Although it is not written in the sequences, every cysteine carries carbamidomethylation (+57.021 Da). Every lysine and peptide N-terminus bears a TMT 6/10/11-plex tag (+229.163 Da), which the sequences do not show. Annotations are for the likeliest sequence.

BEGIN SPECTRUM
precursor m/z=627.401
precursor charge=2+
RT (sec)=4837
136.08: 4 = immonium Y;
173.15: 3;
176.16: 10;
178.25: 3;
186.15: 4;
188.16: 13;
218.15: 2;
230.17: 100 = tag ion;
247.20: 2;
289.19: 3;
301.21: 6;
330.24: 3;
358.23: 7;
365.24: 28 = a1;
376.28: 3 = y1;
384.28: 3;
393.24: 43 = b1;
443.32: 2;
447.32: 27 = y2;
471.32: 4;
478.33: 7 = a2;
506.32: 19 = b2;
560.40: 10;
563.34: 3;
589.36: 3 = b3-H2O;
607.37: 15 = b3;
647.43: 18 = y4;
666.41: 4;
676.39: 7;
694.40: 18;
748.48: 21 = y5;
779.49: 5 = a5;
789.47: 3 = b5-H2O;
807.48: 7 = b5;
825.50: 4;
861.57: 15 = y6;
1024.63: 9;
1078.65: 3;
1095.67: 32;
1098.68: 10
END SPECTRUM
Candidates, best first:
1. YLTLSAK	moderate, 65%
2. YLTLASK	very low, 10%
3. another sequence or form	very low, 25%
Two adjacent residues could be the other way round.
Precursor neutral mass: 1252.787 Da

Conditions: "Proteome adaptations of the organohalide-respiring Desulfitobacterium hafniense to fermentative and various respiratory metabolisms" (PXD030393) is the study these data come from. Species: Desulfitobacterium hafniense DCB-2. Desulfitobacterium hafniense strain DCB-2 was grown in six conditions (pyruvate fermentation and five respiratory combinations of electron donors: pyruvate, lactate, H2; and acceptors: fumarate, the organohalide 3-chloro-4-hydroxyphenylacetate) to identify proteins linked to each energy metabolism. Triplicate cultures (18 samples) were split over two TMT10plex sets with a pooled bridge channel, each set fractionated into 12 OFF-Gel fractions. Experimental condition: strain: DCB-2; material: cells; extract: OFF-Gel peptide fraction; fraction: 12. The digest was prepared with trypsin. The instrument in this experiment was Orbitrap Fusion Lumos; ions were fragmented by HCD.